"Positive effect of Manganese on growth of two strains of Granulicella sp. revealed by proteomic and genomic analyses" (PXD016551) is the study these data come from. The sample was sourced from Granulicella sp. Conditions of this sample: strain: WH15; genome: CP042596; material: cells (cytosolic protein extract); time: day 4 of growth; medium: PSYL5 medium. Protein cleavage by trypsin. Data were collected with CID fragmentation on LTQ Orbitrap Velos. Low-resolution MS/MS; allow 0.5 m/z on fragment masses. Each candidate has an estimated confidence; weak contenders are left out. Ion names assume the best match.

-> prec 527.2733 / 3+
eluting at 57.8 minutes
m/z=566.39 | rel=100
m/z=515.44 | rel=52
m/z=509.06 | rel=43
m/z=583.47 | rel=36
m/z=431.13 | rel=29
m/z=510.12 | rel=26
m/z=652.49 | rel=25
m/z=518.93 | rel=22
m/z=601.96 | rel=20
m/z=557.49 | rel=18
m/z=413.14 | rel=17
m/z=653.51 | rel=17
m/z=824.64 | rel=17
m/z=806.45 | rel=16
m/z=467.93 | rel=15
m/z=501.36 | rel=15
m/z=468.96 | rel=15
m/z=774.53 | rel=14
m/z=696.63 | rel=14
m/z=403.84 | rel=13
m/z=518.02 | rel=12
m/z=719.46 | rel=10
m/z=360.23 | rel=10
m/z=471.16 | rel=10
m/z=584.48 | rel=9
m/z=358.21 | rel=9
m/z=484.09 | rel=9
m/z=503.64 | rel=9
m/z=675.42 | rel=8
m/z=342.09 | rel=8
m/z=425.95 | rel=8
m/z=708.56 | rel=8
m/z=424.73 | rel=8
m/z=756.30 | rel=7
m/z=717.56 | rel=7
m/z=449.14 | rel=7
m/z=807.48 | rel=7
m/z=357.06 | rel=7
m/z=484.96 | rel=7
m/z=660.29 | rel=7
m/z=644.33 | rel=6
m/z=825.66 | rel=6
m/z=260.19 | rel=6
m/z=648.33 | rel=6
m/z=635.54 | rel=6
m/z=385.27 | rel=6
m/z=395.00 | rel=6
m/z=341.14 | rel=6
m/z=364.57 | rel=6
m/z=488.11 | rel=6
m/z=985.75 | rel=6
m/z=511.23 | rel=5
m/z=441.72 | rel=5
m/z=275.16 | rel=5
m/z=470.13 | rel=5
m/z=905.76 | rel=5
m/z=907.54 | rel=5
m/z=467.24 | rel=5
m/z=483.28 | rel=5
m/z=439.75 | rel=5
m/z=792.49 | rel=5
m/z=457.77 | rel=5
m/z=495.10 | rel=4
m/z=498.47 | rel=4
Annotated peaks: y2 at 275.16, b3-H2O or y6^2+ at 360.23, y7^2+ at 403.84, b8^2+ or b4-H2O at 431.13, b4 at 449.14, y4 at 501.36, y9-H2O^2+ at 509.06, y9^2+ at 518.02, y10-H2O^2+ at 557.49, y10^2+ at 566.39, y11^2+ at 601.96, y5 at 648.33, y12^2+ at 652.49, b6 at 675.42, y6 at 719.46, b7 at 774.53, y7 at 806.45, y7 13C at 807.48
Plausible peptides:
#1 EFTAPEVSAM[Oxidation]ILQK | near certain, 99%
Mods: oxidation on M10
Theoretical neutral mass: 1578.7963 Da
Mass error: +1.1 ppm
Explained intensity: 44%
Backbone bonds with an ion: 10 of 13
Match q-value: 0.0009
Stretches of unproven order: E1-F2, Q13-K14